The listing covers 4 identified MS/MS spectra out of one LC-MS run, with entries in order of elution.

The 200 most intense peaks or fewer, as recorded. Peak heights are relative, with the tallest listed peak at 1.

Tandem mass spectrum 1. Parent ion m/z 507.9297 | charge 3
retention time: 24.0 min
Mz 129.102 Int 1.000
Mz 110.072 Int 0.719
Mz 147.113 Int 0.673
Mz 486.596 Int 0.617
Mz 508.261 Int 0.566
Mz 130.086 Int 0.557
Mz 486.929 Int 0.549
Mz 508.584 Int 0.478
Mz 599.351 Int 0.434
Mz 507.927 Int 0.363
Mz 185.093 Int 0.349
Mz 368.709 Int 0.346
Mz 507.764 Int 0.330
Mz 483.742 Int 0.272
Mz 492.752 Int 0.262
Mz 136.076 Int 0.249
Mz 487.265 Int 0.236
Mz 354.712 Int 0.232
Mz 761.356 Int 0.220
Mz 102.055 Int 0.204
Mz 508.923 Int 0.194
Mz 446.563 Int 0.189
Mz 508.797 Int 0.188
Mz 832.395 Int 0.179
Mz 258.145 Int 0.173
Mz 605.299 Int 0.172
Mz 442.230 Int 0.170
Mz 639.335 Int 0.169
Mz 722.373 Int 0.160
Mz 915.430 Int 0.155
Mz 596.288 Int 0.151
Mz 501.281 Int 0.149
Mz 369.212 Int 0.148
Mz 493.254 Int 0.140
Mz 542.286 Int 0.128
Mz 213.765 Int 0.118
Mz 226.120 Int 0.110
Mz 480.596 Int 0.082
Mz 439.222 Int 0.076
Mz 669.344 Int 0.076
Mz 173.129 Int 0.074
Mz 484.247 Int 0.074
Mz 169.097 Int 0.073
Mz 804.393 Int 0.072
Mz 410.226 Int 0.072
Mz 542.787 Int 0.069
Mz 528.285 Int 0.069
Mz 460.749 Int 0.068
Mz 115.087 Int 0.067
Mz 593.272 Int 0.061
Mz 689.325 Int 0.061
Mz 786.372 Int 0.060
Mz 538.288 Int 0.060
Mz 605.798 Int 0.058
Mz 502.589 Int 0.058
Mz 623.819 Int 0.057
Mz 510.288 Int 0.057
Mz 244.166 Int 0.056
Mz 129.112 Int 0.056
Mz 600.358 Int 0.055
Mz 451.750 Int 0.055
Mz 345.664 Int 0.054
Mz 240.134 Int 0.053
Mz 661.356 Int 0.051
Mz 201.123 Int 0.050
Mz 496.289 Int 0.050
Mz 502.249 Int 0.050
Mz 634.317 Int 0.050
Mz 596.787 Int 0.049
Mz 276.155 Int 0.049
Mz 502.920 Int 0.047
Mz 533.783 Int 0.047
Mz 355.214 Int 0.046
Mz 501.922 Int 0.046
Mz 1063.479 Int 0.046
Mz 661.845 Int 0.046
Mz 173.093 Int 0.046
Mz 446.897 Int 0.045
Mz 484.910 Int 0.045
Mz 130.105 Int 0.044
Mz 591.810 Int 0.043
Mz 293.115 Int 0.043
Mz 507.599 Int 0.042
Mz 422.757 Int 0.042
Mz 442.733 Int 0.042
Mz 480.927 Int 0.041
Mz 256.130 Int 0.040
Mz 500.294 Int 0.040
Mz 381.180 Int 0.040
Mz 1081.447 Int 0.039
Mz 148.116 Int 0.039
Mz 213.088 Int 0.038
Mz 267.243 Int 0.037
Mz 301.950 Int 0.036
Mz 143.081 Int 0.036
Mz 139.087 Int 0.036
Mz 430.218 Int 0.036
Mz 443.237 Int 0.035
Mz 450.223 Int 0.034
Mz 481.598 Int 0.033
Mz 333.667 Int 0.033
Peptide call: LRTVEHM[+15.9949]TVYEK
ID confidence: confident, 99%
Other candidates: none found
Mass error: +1.0 ppm; Source protein: Glycerophosphocholine cholinephosphodiesterase ENPP6 (Enpp6, Q8BGN3); Neutral mass: 1520.767 Da
Labelled peaks: [(102.06, "E immonium"), (110.07, "H immonium"), (129.10, "y1-H2O"), (129.11, "R immonium"), (130.09, "y1-NH3"), (130.11, "y1-H2O 13C"), (136.08, "Y immonium"), (147.11, "y1"), (148.12, "y1 13C"), (173.13, "internal-TV-CO"), (201.12, "internal-TV"), (258.15, "y2-H2O"), (276.16, "y2"), (293.12, "internal-YE"), (368.71, "b6^2"), (369.21, "b6^2 13C"), (439.22, "y3"), (442.23, "b7^2"), (442.73, "b7^2 13C"), (443.24, "b7^2 13C2"), (483.74, "b8-H2O^2"), (484.25, "b8-H2O^2 13C"), (486.60, "p-CH4SO^3"), (486.93, "p-CH4SO^3 13C"), (487.27, "p-CH4SO^3 13C2"), (492.75, "b8^2"), (493.25, "b8^2 13C"), (501.92, "p-H2O^3"), (502.25, "p-NH3^3"), (507.93, "p^3"), (508.26, "p^3 13C"), (538.29, "y4"), (542.29, "b9^2"), (542.79, "b9^2 13C"), (599.35, "b5"), (600.36, "b5 13C"), (623.82, "b10^2"), (639.34, "y5"), (722.37, "y6-CH4SO"), (786.37, "y6")]

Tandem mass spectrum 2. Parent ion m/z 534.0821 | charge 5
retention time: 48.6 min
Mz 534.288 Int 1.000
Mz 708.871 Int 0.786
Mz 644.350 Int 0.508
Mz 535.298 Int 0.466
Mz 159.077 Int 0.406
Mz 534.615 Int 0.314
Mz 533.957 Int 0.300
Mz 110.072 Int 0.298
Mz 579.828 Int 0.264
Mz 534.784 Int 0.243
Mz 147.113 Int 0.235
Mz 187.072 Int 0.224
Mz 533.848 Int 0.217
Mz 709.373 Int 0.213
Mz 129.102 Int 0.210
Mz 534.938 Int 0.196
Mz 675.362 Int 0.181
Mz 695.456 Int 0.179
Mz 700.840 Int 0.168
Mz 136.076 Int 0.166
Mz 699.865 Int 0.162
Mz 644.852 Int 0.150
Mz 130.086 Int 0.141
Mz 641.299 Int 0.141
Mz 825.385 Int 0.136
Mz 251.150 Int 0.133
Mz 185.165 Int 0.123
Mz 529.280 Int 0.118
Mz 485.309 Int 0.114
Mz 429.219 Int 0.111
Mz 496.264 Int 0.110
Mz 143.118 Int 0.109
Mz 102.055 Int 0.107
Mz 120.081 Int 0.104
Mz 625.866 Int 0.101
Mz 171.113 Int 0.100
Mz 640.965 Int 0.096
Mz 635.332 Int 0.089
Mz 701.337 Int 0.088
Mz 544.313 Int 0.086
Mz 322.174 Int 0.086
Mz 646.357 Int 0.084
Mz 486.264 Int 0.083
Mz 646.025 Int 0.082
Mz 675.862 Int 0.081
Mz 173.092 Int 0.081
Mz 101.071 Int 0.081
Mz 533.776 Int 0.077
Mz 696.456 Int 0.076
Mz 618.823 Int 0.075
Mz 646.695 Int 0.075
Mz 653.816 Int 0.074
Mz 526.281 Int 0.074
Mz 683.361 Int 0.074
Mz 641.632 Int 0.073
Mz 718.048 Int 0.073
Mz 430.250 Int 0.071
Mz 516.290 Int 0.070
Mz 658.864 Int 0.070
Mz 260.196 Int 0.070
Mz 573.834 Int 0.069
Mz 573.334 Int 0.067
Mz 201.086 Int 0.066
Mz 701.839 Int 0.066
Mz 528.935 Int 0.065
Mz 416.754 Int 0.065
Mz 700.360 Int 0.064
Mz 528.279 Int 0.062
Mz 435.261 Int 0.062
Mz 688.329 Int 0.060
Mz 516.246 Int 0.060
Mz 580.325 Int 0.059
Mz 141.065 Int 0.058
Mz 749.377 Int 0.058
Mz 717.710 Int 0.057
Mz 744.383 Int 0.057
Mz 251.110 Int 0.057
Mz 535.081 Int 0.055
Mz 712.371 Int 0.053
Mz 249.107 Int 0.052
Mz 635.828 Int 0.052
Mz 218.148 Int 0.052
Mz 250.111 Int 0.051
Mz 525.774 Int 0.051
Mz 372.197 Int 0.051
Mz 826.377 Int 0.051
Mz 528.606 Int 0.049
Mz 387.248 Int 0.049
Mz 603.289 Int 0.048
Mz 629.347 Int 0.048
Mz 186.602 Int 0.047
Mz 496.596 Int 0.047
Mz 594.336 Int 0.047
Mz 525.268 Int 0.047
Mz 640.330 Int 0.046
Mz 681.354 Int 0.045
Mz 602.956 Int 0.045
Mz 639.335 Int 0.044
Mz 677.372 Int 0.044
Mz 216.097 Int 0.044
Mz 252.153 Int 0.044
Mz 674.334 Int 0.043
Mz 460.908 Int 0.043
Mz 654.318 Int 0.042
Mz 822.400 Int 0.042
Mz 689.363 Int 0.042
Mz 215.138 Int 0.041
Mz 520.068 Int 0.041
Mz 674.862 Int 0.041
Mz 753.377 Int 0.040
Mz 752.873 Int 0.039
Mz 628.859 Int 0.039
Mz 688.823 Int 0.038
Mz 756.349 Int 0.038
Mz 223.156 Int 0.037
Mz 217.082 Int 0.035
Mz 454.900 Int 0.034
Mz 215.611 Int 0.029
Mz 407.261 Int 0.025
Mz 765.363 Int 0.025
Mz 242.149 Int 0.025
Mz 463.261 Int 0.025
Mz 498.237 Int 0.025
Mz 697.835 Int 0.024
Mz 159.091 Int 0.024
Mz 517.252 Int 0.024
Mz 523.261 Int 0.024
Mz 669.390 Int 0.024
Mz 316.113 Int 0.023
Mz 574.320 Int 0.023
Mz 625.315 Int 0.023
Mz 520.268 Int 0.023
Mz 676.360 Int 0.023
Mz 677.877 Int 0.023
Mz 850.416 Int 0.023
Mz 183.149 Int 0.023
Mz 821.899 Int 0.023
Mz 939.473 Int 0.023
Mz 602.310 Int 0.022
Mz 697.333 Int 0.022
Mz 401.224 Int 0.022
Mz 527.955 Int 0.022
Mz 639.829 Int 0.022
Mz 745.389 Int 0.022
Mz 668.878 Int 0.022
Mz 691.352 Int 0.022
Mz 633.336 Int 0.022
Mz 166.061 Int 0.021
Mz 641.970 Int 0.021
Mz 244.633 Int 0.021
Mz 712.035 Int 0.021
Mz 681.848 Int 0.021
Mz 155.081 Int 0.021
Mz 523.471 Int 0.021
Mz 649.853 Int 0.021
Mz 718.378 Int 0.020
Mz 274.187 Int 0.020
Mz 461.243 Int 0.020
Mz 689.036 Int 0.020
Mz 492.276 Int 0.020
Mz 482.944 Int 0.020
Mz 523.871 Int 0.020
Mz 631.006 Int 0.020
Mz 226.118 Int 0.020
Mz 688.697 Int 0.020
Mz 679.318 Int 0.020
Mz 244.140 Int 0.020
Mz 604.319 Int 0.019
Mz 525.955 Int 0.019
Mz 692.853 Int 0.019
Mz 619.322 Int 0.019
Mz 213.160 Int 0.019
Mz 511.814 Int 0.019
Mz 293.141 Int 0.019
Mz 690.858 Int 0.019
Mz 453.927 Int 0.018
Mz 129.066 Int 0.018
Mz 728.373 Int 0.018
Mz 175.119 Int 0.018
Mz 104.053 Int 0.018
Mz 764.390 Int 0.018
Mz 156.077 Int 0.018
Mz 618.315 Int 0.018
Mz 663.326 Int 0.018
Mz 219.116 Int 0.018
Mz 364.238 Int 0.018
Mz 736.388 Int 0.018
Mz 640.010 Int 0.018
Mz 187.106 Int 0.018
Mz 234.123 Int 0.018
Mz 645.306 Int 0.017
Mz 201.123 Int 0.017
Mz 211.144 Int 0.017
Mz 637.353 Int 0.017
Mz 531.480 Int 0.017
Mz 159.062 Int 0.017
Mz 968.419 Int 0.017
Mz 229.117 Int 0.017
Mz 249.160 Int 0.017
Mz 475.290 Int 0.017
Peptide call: RSQGSSQFRSQGSQAELHPLPQLK
ID confidence: fairly confident, 90%
Other candidates: none found
Mass error: +2.1 ppm; Source protein: Serine/threonine-protein phosphatase 2A 56 kDa regulatory subunit alpha isoform (Ppp2r5a, Q6PD03); Neutral mass: 2665.374 Da
Labelled peaks: [(101.07, "Q immonium"), (102.06, "E immonium"), (110.07, "H immonium"), (120.08, "F immonium"), (129.10, "y1-H2O"), (130.09, "y1-NH3"), (147.11, "y1"), (186.60, "b3^2"), (187.11, "b3^2 13C"), (244.14, "b2"), (260.20, "y2"), (293.14, "b6-H2O^2"), (372.20, "b3"), (401.22, "a4"), (416.75, "y7^2"), (429.22, "b4"), (485.31, "y4"), (498.24, "b5-H2O"), (516.25, "b5"), (517.25, "b5 13C"), (573.33, "y10^2"), (573.83, "y10^2 13C"), (625.32, "b11^2"), (628.86, "y11-NH3^2"), (637.35, "y11^2"), (645.31, "b12-NH3^2"), (646.03, "y17^3"), (646.36, "y17^3 13C"), (646.70, "y17^3 13C2"), (653.82, "b12^2"), (654.32, "b12^2 13C"), (688.33, "b13-H2O^2"), (688.70, "y18^3"), (689.04, "y18^3 13C"), (697.33, "b13^2"), (697.84, "b13^2 13C"), (717.71, "y19^3"), (718.05, "y19^3 13C"), (718.38, "y19^3 13C2")]

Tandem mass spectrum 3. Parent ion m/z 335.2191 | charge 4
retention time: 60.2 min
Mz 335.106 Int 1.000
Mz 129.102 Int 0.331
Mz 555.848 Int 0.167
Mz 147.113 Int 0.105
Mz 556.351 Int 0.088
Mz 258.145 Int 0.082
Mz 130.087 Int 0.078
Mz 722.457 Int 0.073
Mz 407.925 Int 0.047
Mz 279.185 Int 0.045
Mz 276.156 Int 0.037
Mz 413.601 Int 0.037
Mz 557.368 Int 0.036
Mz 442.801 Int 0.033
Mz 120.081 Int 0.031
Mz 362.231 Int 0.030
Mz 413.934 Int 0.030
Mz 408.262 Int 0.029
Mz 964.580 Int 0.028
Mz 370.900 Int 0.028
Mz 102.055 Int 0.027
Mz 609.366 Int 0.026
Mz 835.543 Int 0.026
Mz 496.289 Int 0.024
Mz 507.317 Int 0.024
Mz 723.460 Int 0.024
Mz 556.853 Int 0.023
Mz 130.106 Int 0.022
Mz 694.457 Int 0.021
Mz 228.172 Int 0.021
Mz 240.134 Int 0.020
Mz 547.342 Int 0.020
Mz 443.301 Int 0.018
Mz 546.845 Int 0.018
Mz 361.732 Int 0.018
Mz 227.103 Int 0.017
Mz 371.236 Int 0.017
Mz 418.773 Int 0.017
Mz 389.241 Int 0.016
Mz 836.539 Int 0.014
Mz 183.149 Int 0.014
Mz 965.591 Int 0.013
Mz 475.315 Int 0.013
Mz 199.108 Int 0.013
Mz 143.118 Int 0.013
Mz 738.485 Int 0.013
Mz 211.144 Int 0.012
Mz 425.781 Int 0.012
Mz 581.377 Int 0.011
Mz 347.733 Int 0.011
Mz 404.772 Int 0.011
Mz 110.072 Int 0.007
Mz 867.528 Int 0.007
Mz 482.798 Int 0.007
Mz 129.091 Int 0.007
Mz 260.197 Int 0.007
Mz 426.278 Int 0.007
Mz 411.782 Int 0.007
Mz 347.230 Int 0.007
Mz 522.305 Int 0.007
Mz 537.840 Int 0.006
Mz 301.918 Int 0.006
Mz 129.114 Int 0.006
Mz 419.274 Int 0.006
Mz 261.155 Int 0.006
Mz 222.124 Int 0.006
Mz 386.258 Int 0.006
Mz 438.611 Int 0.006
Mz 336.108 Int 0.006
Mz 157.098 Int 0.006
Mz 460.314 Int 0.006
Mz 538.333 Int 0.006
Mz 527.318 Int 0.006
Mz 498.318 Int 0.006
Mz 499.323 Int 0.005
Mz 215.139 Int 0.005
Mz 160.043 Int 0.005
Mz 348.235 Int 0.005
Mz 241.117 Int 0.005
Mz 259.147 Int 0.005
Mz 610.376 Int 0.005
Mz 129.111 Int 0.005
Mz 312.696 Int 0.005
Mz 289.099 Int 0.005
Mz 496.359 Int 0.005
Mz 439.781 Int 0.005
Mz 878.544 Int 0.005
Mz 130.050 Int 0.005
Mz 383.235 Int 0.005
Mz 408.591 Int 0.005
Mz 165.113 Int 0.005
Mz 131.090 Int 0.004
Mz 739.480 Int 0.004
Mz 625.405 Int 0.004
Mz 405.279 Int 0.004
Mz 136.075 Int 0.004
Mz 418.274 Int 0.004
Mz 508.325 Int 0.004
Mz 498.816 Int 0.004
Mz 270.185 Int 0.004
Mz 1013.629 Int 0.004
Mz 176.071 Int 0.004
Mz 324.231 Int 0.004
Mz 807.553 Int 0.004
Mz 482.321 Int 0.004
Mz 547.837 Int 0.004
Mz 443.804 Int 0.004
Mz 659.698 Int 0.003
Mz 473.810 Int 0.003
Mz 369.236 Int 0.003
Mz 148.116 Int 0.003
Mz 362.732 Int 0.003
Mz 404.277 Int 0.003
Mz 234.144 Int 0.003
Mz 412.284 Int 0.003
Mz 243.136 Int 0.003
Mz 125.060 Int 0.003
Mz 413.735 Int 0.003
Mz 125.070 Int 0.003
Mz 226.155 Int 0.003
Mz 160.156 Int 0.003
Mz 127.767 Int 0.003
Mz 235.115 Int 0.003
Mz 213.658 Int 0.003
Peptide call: VKPEIRLLIEK
ID confidence: confident, 99%
Other candidates: none found
Mass error: +2.3 ppm; Source protein: Proteasome activator complex subunit 3 (Psme3, P61290); Neutral mass: 1336.847 Da
Labelled peaks: [(102.06, "E immonium"), (129.10, "y1-H2O"), (129.11, "R immonium"), (130.09, "y1-NH3"), (131.09, "y1-NH3 13C"), (147.11, "y1"), (148.12, "y1 13C"), (199.11, "internal-PE-CO"), (211.14, "b2-NH3"), (215.14, "internal-EI-CO"), (226.16, "internal-KP"), (227.10, "internal-PE"), (228.17, "b2"), (243.14, "internal-EI"), (258.15, "y2-H2O"), (259.15, "y2-H2O 13C"), (276.16, "y2"), (362.23, "b6^2"), (362.73, "b6^2 13C"), (370.90, "y9^3"), (371.24, "y9^3 13C"), (386.26, "y6^2"), (389.24, "y3"), (413.60, "y10^3"), (413.93, "y10^3 13C"), (418.77, "b7^2"), (419.27, "b7^2 13C"), (442.80, "y7^2"), (443.30, "y7^2 13C"), (443.80, "y7^2 13C2"), (475.32, "b8^2"), (496.29, "internal-PEIR"), (496.36, "internal-IRLL"), (498.32, "y8-H2O^2"), (498.82, "y8-H2O^2 13C"), (507.32, "y8^2"), (546.85, "y9-H2O^2"), (547.34, "y9-NH3^2"), (555.85, "y9^2"), (556.35, "y9^2 13C"), (556.85, "y9^2 13C2"), (722.46, "internal-PEIRLL"), (723.46, "internal-PEIRLL 13C"), (1013.63, "y8")]

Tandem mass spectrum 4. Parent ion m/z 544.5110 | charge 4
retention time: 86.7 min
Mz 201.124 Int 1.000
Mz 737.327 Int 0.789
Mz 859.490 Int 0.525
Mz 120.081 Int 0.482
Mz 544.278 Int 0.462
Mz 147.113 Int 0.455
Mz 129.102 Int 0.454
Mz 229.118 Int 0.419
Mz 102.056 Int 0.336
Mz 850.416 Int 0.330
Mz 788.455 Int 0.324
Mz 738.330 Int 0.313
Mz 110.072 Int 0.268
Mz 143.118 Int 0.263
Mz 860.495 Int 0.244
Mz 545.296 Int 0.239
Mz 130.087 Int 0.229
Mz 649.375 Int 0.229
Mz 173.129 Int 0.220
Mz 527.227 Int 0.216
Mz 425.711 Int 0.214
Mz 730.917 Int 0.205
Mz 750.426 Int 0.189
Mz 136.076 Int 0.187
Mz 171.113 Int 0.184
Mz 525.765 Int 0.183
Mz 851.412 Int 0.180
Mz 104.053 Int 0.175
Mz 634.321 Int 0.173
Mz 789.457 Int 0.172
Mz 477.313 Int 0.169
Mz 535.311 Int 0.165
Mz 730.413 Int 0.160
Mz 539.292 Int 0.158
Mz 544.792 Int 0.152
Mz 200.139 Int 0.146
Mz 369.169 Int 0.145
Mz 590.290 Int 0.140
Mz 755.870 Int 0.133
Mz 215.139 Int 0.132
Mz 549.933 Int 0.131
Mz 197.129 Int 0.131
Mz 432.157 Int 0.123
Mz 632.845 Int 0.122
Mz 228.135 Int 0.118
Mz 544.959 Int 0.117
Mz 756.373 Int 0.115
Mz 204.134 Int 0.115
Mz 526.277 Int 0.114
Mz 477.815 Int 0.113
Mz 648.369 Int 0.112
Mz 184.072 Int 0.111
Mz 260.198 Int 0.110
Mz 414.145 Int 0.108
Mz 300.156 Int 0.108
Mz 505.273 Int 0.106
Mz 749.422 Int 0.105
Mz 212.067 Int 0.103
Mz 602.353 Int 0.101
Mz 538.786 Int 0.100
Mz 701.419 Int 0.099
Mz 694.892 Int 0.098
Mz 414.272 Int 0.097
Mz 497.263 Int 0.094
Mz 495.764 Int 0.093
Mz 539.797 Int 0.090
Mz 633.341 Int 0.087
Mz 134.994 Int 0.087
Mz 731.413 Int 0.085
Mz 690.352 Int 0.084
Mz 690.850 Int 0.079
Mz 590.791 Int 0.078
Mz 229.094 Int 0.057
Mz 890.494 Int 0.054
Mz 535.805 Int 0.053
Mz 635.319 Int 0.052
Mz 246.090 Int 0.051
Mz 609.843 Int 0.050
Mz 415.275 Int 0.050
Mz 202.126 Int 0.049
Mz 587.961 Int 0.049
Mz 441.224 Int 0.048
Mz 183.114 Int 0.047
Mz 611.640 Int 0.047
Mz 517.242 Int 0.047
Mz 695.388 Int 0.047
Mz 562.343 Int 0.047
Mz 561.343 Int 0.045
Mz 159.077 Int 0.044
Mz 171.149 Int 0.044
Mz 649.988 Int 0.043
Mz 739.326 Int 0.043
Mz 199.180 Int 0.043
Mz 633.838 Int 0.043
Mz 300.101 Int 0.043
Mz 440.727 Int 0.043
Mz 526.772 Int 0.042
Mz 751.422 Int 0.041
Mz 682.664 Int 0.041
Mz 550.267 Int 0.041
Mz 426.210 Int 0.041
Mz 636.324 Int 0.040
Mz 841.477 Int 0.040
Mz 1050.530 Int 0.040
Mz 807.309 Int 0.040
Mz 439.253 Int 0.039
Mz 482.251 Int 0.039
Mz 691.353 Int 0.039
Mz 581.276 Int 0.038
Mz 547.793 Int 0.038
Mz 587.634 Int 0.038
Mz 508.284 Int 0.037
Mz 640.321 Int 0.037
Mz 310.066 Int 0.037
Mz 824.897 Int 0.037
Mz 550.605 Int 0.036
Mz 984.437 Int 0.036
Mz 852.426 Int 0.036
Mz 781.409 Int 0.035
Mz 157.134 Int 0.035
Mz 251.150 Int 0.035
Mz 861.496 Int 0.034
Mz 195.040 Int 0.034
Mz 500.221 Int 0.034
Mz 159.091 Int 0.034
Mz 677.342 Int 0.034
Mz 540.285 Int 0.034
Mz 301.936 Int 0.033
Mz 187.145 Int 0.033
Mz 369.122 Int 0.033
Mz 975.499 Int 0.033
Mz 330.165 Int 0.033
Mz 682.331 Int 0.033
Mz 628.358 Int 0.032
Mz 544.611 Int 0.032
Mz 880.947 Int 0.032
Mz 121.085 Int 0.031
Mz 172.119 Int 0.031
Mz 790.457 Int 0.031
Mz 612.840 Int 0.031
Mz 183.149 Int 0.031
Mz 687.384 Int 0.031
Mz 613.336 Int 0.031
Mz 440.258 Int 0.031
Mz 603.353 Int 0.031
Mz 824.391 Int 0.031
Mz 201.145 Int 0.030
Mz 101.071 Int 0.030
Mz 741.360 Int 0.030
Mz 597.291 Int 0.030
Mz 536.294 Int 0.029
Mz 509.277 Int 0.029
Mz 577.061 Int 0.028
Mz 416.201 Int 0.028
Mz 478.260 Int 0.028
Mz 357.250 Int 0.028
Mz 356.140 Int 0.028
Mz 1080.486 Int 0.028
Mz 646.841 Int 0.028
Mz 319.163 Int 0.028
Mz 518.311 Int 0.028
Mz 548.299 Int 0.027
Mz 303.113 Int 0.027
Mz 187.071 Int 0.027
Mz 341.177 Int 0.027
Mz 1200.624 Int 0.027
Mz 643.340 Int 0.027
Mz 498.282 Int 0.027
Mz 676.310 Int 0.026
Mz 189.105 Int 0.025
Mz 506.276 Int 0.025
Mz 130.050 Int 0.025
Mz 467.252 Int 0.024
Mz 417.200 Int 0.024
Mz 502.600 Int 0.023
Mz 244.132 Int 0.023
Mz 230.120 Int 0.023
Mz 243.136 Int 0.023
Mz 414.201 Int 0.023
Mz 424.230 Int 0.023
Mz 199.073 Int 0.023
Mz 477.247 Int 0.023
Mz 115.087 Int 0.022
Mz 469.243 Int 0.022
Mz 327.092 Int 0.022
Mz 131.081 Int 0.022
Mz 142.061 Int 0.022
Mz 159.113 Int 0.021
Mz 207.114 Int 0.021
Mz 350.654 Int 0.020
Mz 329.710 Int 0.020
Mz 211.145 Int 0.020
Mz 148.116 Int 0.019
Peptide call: NNDALHMSLESLICESRDK
ID confidence: confident, 99%
Other candidates: none found
Mass error: +2.4 ppm; Source protein: Unconventional myosin-VI (Myo6, Q64331); Neutral mass: 2174.015 Da
Labelled peaks: [(102.06, "E immonium"), (104.05, "M immonium"), (110.07, "H immonium"), (129.10, "y1-H2O"), (130.09, "y1-NH3"), (147.11, "y1"), (148.12, "y1 13C"), (212.07, "b2-NH3"), (229.09, "b2"), (244.13, "y2-H2O"), (300.16, "internal-DAL"), (327.09, "b3-NH3"), (330.17, "internal-SLE"), (356.14, "internal-HMS"), (369.17, "y6^2"), (414.20, "internal-NDAL"), (417.20, "internal-SLES"), (425.71, "y7^2"), (426.21, "y7^2 13C"), (482.25, "y8^2"), (505.27, "y4"), (506.28, "y4 13C"), (525.77, "y9^2"), (549.93, "y14^3"), (550.27, "y14^3 13C"), (550.61, "y14^3 13C2"), (581.28, "y10-H2O^2"), (587.63, "y15^3"), (590.29, "y10^2"), (590.79, "y10^2 13C"), (634.32, "y5"), (635.32, "y5 13C"), (636.32, "y5 13C2"), (646.84, "y11^2"), (690.35, "y12^2"), (690.85, "y12^2 13C"), (691.35, "y12^2 13C2"), (737.33, "y6"), (738.33, "y6 13C"), (755.87, "y13^2"), (756.37, "y13^2 13C"), (824.39, "y14^2"), (824.90, "y14^2 13C"), (850.42, "y7"), (851.41, "y7 13C"), (880.95, "y15^2"), (1050.53, "y9")]

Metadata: Sample source (organism): Mus musculus. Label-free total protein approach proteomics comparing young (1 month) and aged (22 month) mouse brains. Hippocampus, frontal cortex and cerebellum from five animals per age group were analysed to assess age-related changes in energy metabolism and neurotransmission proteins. Recorded for this sample: strain: C57BL/10J; extract: SDS lysate, MED FASP LysC and trypsin digest. Digestion of the proteins employed trypsin. For these measurements the instrument was Q Exactive HF and fragmentation was done by HCD.